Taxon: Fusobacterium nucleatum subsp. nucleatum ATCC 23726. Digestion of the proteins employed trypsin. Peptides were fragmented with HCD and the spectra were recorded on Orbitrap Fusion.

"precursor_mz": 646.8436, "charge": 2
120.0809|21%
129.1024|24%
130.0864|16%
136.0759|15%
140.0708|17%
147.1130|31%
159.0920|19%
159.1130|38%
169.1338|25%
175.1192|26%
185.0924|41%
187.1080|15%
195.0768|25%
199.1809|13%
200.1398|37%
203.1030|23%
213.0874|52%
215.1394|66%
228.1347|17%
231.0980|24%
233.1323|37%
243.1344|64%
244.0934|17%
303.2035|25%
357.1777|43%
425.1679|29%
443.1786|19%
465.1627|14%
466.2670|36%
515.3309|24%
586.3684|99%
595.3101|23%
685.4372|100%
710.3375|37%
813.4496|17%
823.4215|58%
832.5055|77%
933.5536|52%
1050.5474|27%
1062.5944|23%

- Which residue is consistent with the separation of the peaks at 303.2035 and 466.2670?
  Observed difference: 163.0635. Matching residue: tyrosine (Y). Residue mass: 163.0633.

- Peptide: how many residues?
  11 residues.

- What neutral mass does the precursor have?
  1291.673 Da, from (m/z − 1.00728) × 2.

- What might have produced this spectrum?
  IENILDEYGVK
Reliability: 0.99
Not ruled out: none

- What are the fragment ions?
  y(1)-H2O (129.1024), y(1)-NH3 (130.0864), Imm-Y (136.0759), y(1) (147.1130), a(2) (215.1394), b(2) (243.1344), y(3) (303.2035), b(3) (357.1777), DEYG internal (465.1627), y(4) (466.2670), y(5) (595.3101), y(6) (710.3375), y(7) (823.4215), y(9) (1050.5474)

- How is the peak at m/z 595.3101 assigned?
  Peak m/z 595.3101 -> y(5): the last 5 residues (EYGVK), charge 1+.

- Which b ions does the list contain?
  b2 and b3.